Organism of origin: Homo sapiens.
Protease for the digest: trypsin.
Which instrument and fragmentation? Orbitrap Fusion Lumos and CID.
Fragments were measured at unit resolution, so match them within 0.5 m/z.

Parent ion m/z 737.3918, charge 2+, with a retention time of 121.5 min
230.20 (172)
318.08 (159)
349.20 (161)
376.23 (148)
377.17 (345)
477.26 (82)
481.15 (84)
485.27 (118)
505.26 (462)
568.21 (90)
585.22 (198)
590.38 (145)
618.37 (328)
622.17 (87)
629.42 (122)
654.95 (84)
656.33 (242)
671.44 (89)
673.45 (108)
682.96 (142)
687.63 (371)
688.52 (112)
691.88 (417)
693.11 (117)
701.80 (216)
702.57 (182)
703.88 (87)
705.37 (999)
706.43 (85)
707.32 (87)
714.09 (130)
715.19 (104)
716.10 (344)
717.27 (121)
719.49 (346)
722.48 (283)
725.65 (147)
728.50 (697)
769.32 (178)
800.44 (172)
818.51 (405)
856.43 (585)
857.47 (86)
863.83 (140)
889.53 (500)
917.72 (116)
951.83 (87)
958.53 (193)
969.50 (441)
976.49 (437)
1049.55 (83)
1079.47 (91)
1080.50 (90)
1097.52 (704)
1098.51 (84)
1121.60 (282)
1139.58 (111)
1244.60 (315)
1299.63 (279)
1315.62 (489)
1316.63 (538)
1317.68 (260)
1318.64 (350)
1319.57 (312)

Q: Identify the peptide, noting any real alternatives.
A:
#1 [TMT6plex]-FQLSLASYC[Carbamidomethyl]R 99%

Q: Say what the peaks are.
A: {"y4": 585.22, "y5": 656.33, "y6": 769.32, "y7": 856.43, "y8": 969.50, "y8(2+)": 485.27, "y9": 1097.52, "b1": 377.17, "b2": 505.26, "b3": 618.37, "b4": 705.37, "b5": 818.51, "b6": 889.53, "b7": 976.49, "b8": 1139.58, "b9": 1299.63, "y2-17": 318.08, "y3-17": 481.15, "y4-17": 568.21, "y9-18": 1079.47, "b5-18": 800.44, "b7-18": 958.53, "b8-18": 1121.60, "a1": 349.20, "a2": 477.26, "a3": 590.38, "prec-18(2+)": 728.50, "b4 iso1": 706.43, "y7 iso1": 857.47, "y9 iso1": 1098.51}